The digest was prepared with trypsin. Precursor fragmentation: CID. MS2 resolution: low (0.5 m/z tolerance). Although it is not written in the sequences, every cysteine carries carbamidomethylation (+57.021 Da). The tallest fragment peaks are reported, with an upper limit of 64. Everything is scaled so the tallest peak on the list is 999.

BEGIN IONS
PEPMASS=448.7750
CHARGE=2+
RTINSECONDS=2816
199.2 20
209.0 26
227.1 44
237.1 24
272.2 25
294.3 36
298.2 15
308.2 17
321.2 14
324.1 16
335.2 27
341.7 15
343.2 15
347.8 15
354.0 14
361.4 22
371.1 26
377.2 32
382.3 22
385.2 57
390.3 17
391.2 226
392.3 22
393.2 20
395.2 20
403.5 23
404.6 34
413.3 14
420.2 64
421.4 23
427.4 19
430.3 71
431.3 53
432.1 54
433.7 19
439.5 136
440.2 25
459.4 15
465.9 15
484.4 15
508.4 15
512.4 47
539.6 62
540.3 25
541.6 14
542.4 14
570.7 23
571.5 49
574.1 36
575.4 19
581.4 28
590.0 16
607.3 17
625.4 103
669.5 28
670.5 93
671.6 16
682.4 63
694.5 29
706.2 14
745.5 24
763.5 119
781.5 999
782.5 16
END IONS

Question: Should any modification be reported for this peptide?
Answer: No, nothing to report.

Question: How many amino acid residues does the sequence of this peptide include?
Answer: 9 residues.

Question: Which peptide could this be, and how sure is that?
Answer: TTLPVIGVP
ID confidence: 99%

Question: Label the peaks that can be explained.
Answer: {"272.2": "y3", "581.4": "y6", "694.5": "y7", "512.4": "b5", "625.4": "b6", "682.4": "b7", "781.5": "b8", "395.2": "b4-18", "763.5": "b8-18", "439.5": "precursor-18(2+)", "782.5": "b8+i"}

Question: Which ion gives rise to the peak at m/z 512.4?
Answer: Identity of m/z 512.4: b5 - the first 5 residues (TTLPV), charge 1+.

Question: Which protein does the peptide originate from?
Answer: N5-carboxyaminoimidazole ribonucleotide mutase (purE, P12044), residues 79 to 87.

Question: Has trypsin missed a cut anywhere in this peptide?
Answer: No missed sites.

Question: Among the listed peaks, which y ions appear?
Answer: y3, y6 and y7.